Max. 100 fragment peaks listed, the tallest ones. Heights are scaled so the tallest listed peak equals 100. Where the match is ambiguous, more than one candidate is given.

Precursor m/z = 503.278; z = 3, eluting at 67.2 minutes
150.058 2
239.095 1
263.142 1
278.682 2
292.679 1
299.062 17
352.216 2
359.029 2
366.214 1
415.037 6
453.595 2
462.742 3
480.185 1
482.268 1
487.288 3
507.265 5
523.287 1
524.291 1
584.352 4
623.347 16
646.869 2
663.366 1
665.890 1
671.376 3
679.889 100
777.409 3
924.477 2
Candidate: SQRLVFNRPFLM (confidence 0.99)
Molecular formula: C69H110N20O16S
Explained intensity: 78%
Bond coverage: 7 of 11
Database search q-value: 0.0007
Source protein: Plasma serine protease inhibitor (SERPINA5, P05154)
Residues: 379-390
Species: Homo sapiens
Order taken from the database: S1-Q2, R3-V5, P9-F10
Fragment matches: 150.058 y1+, 263.142 y2+, 292.679 b5++, 366.214 b6++, 462.742 y7++, 507.265 y4+, 584.352 b5+, 623.347 b10++, 646.869 y10++, 663.366 y5+, 671.376 b11-NH3++, 679.889 b11++, 777.409 y6+, 924.477 y7+

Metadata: The sample comes from Homo sapiens. Sample conditions: material: non-tumor kidney tissue; clinical group: non-tumor tissue of ccRCC patient. These peptides were analyzed without prior protease digestion. How were the spectra acquired? On LTQ Orbitrap, using CID.